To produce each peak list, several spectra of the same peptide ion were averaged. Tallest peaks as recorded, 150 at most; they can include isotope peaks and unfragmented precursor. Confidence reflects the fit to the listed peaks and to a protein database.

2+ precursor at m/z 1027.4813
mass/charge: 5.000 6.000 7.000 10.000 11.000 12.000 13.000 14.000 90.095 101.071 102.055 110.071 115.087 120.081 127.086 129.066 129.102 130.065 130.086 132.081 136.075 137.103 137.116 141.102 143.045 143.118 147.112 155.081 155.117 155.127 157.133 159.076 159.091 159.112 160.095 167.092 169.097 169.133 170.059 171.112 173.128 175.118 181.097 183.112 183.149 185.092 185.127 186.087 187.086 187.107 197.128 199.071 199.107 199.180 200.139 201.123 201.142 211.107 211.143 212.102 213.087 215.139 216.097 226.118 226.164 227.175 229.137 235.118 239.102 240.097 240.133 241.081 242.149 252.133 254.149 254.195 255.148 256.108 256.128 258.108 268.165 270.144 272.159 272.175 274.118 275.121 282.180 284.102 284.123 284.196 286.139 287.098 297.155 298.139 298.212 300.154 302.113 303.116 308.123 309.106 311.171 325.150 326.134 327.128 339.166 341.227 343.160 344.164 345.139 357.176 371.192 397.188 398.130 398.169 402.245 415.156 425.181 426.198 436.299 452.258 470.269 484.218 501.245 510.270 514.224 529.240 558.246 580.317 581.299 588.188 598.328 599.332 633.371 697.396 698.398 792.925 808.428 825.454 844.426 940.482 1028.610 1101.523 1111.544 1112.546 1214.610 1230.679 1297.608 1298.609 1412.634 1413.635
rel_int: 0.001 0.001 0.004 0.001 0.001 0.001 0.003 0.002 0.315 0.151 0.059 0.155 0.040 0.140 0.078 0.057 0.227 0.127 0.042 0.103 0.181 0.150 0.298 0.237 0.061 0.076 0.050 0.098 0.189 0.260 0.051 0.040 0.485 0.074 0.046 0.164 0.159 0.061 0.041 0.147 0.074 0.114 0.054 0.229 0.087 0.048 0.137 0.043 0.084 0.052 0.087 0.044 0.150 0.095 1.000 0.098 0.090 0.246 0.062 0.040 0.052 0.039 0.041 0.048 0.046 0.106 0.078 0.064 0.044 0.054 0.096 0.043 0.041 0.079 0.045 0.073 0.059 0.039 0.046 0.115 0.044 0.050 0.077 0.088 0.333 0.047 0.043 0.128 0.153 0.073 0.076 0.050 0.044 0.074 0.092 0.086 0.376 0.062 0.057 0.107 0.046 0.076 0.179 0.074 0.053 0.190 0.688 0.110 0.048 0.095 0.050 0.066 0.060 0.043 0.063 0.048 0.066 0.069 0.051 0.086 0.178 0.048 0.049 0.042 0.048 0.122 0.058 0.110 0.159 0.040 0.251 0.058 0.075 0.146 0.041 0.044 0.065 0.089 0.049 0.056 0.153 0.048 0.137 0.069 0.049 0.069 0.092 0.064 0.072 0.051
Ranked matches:
- NIDWLDGEGNDQVQESVK[Label:13C(6)15N(2)] (prob. 99%)
Elemental formula: C80[13C]6H132N22[15N]2O34
Monoisotopic mass: 2052.9480 Da
Protein: Respiratory nitrate reductase 1 alpha chain (narG, P09152)
Residues: 1230-1247
Organism: Escherichia coli
Stretches of unproven order: N1-D3, G7-E8, G9-N10
Fragment assignments:
200.14  a2
343.16  b3
159.09  imm(W)
137.12  y1-18
155.13  y1
598.33  y5
211.11  b2-17
341.23  y3
326.13  b3-17
470.27  y4
581.30  y5-17
101.07  imm(Q)
697.40  y6
1111.54  y10
529.24  b4
580.32  y5-18
344.16  b3 isotope
357.18  int. VQE
1297.61  y12
201.14  a2 isotope
825.45  y7
452.26  y4-18
325.15  b3-18
286.14  int. LDG
327.13  int. QES-18
254.20  y2
1412.63  y13
1112.55  y10 isotope
808.43  y7-17
1298.61  y12 isotope
102.06  imm(E)
599.33  y5 isotope
940.48  y8
339.17  int. VQE-18
1413.64  y13 isotope
287.10  int. GND
501.25  a4
415.16  int. GNDQ
345.14  int. QES
160.10  imm(W) isotope
698.40  y6 isotope

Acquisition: organism=Escherichia coli. Peptides were fragmented with HCD.